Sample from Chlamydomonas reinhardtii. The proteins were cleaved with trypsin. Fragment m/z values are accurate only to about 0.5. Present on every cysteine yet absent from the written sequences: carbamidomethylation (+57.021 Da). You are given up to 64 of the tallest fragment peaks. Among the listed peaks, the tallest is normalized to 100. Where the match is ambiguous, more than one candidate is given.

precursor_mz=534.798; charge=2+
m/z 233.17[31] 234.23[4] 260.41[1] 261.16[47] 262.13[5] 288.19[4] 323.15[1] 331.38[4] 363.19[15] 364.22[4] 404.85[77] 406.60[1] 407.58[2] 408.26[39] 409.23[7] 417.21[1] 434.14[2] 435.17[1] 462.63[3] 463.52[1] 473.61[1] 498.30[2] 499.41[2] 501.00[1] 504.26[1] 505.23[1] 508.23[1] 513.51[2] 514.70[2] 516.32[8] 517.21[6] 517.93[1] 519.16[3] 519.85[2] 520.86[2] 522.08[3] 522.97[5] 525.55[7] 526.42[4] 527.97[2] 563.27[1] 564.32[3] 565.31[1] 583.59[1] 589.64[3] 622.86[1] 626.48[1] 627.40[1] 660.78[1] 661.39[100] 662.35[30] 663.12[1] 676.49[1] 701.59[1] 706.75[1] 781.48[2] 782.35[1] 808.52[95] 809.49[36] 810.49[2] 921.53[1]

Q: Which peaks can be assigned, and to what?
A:
- 288.19: y2+ +IR
- 564.32: y4+ +FE
- 661.39: y5+ +P
- 331.38: y5++
- 808.52: y6+ +F
- 404.85: y6++
- 261.16: b2+ +FL
- 408.26: b3+ +F
- 233.17: a2+
- 409.23: b3+ 13C
- 565.31: y4+ 13C
- 662.35: y5+ 13C
- 809.49: y6+ 13C

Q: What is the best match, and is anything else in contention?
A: FLFPFEIR [very high, 99%]

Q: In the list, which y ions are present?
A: y2, y4, y5 and y6.

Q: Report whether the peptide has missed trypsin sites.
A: The peptide contains none.